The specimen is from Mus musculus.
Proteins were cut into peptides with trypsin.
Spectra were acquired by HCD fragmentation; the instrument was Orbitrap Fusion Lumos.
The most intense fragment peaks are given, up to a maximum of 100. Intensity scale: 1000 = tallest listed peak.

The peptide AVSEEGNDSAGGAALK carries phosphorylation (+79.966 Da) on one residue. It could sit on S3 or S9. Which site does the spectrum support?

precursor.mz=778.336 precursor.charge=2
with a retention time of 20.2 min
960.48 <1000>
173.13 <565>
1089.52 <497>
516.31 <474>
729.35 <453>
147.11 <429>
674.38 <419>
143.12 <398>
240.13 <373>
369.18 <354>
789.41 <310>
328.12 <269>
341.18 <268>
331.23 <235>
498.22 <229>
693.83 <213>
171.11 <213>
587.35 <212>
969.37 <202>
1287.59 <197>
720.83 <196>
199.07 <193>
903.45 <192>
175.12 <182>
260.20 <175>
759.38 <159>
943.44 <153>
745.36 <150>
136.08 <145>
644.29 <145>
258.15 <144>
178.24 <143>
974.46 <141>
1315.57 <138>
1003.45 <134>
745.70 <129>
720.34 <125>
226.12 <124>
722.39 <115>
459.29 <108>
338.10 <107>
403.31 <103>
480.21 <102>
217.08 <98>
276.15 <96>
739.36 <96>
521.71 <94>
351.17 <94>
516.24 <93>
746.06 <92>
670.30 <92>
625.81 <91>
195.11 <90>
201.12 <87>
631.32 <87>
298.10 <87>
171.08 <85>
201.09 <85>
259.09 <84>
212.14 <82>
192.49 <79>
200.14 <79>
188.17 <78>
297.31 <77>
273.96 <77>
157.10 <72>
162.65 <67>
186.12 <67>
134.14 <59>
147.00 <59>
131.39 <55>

The modification sits at S3, so the peptide is AVS(ph)EEGNDSAGGAALK. S3, not S9, is consistent with y8 at 674.38, y11 at 960.48 and y12 at 1089.52.

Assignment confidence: near certain
Peak labels: 143.12 a2, 147.11 y1, 171.11 b2, 240.13 b3-H3PO4, 259.09 internal EE, 260.20 y2, 331.23 y3, 369.18 b4-H3PO4, 459.29 y5, 498.22 b5-H3PO4, 516.31 y6, 587.35 y7, 644.29 y14-H3PO4²⁺, 674.38 y8, 693.83 y15-H3PO4²⁺, 729.35 parent-H3PO4²⁺, 789.41 y9, 903.45 y10, 943.44 y11-NH3, 960.48 y11, 1089.52 y12, 1287.59 y14-H3PO4